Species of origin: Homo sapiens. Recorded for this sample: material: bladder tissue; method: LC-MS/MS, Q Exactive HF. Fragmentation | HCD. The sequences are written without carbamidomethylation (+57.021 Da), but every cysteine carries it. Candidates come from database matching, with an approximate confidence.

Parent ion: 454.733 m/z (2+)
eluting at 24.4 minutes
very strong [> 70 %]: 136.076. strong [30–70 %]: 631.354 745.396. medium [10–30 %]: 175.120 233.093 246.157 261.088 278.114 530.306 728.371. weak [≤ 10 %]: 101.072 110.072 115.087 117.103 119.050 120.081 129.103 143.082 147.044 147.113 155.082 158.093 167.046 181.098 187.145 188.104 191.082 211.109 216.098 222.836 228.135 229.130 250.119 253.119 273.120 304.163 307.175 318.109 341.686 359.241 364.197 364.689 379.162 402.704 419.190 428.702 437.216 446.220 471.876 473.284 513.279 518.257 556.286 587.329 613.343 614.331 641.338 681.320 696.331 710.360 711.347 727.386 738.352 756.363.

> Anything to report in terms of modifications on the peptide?
No modification to report.

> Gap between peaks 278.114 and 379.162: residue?
The residue matching the gap of 101.048 is threonine (T), residue mass 101.048.

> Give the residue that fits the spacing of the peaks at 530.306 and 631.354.
With a residue mass of 101.048, threonine (T) matches the gap of 101.048.

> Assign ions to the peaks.
| m/z | ion |
|---|---|
| 175.120 | y1 |
| 246.157 | y2 |
| 359.241 | y3 |
| 473.284 | y4 |
| 530.306 | y5 |
| 631.354 | y6 |
| 745.396 | y7 |
| 278.114 | b2 |
| 379.162 | b3 |
| 158.093 | y1-NH3 |
| 229.130 | y2-NH3 |
| 513.279 | y5-NH3 |
| 613.343 | y6-H2O |
| 614.331 | y6-NH3 |
| 307.175 | y6-H2O(2+) |
| 727.386 | y7-H2O |
| 728.371 | y7-NH3 |
| 364.197 | y7-H2O(2+) |
| 364.689 | y7-NH3(2+) |
| 261.088 | b2-NH3 |
| 250.119 | a2 |
| 446.220 | prec-NH3(2+) |
| 188.104 | NT-CO internal |
| 216.098 | NT internal |
| 228.135 | NI internal |
| 273.120 | NTG internal |
| 136.076 | imm Y |

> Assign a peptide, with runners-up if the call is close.
YNTGNIAR
ID confidence: confident, 99%

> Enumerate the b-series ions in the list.
b2 and b3.